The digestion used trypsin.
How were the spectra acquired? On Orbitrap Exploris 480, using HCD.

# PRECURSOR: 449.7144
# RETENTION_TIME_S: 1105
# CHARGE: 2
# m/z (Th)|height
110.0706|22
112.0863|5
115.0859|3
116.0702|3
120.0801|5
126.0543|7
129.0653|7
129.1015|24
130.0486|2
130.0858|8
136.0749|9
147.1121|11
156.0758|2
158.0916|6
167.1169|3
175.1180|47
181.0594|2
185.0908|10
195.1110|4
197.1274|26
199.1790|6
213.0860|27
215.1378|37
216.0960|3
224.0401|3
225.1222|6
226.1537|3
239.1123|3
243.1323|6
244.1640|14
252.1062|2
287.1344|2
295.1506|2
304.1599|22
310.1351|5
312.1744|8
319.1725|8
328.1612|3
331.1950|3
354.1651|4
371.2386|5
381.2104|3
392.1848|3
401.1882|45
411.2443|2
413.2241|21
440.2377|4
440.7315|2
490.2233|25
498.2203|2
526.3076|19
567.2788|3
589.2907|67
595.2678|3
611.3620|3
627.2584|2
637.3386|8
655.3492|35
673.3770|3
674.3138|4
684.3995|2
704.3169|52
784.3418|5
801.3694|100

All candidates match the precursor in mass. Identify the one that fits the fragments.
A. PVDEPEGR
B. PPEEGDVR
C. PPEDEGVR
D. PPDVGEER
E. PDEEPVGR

The answer is D. The b and y ion matches total 4 for A, 5 for B, 5 for C, 11 for D and 4 for E.

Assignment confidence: 99%
Fragment ions: 175.1180 y1+; 304.1599 y2+; 490.2233 y4+; 589.2907 y5+; 295.1506 y5++; 704.3169 y6+; 801.3694 y7+; 401.1882 y7++; 195.1110 b2+; 310.1351 b3+; 595.2678 b6+; 158.0916 y1-NH3+; 287.1344 y2-NH3+; 784.3418 y7-NH3+; 392.1848 y7-H2O++; 167.1169 a2+; 185.0908 internal PD-CO; 213.0860 internal PD; 498.2203 internal PDVGE; 627.2584 internal PDVGEE; 112.0863 R-NH3 immonium